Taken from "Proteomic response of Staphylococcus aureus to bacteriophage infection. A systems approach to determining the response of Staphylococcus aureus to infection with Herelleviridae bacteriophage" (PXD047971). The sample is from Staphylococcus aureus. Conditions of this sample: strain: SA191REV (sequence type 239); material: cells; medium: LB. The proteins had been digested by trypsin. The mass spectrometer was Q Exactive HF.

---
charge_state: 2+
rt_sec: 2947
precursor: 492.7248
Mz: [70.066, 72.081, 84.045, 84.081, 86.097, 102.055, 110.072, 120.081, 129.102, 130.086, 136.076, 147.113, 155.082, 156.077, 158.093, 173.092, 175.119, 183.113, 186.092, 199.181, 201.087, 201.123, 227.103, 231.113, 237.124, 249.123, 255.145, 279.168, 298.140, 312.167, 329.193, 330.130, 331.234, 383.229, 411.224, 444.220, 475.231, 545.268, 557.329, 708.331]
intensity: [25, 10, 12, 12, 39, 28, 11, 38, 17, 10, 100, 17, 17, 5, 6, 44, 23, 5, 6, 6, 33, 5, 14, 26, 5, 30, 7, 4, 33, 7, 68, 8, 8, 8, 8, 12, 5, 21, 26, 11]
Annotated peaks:
m/z 175.12: y1 +R
m/z 329.19: y3 +GP
m/z 444.22: y4 +D
m/z 545.27: y5 +T
m/z 708.33: y6 +Y
m/z 158.09: y1-NH3
m/z 255.15: y2-NH3
m/z 312.17: y3-NH3
m/z 102.06: a1
m/z 249.12: a2
m/z 155.08: internal-GP
m/z 70.07: Imm-P
m/z 84.05: Imm-E-H2O
m/z 120.08: Imm-F
m/z 136.08: Imm-Y
Hits:
* EFYTDGPR - 99%
Molecular formula: C44H61N11O15
Cleavages seen: 5 of 7
Order not fixed by the main ion series: E1-F2, G6-P7